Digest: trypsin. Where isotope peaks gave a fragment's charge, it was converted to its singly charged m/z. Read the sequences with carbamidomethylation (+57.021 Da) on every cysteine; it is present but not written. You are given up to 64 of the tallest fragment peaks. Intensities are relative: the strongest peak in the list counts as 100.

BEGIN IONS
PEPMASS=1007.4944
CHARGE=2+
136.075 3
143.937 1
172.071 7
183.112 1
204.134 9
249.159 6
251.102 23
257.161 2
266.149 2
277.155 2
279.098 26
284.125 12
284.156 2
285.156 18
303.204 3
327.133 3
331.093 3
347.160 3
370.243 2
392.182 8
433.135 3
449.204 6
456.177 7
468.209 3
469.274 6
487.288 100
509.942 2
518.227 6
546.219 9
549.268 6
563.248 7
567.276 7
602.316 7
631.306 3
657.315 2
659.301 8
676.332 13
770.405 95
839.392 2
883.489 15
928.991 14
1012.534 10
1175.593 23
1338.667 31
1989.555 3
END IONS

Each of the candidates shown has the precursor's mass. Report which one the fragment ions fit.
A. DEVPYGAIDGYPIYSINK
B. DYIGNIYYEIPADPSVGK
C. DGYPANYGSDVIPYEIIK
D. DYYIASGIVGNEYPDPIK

It's B: DYIGNIYYEIPADPSVGK. Totals of matched b and y ions: 0 for A, 15 for B, 0 for C and 1 for D.

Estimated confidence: 0.99
Peak identities:
y2	204.134
y3	303.204
y5	487.288
y6	602.316
y8	770.405
y9	883.489
y10	1012.534
y11	1175.593
y12	1338.667
b2	279.098
b3	392.182
b4	449.204
b5	563.248
b6	676.332
b7	839.392
y5-H2O	469.274
b5-NH3	546.219
b6-NH3	659.301
a2	251.102
int GN	172.071
int YI-CO	249.159
int YI	277.155
int PAD	284.125
int IGN	285.156
int YY	327.133
int YYE	456.177
int PADPS	468.209
int PADPSV	567.276
immonium Y	136.075